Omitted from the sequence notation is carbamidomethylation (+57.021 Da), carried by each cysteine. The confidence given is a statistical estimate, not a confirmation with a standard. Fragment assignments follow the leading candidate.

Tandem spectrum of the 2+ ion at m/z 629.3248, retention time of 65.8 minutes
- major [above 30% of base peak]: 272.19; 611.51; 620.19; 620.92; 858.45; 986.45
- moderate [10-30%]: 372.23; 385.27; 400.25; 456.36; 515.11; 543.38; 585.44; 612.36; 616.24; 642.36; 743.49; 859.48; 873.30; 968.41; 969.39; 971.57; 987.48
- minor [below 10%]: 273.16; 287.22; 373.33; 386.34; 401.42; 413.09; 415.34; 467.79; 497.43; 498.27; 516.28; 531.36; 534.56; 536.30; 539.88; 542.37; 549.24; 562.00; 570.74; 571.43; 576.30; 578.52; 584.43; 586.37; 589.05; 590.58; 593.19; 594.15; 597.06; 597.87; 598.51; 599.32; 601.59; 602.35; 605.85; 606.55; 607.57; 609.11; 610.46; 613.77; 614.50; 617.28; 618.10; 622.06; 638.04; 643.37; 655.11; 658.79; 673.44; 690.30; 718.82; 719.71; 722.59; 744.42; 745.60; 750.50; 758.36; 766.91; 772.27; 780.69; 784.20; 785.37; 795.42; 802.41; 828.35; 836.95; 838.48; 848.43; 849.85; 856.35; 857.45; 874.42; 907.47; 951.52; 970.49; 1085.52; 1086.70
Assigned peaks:
272.19,y(2) +PR
385.27,y(3) +L
456.36,y(4) +A
585.44,y(5) +E
642.36,y(6) +G
743.49,y(7) +T
858.45,y(8) +D
971.57,y(9) +L
1085.52,y(10) +N
543.38,y(10)++
287.22,b(3) +ATN
400.25,b(4) +L
616.24,b(6) +DT
802.41,b(8) +GE
873.30,b(9) +A
986.45,b(10) +L
599.32,b(6)-NH3
856.35,b(9)-NH3
968.41,b(10)-H2O
372.23,a(4) or y(7)++
620.19,precursor-H2O++
386.34,y(3) iso1
401.42,b(4) iso1
617.28,b(6) iso1
643.37,y(6) iso1
744.42,y(7) iso1
857.45,b(9)-NH3 iso1
859.48,y(8) iso1
874.42,b(9) iso1
969.39,b(10)-H2O iso1
987.48,b(10) iso1
1086.70,y(10) iso1
Top hit: ATNLDTGEALPR (0.99)
Modifications: none; Formula: C52H88N16O20; Calculated monoisotopic mass: 1256.6361 Da; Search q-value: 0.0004; Precursor neutral mass: 1256.635 Da; Order not shown by the fragments: A1-T2, P11-R12

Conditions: Peptides were produced with trypsin as the protease. Setup: LTQ Orbitrap Velos, CID. MS2 resolution: low (0.5 m/z tolerance).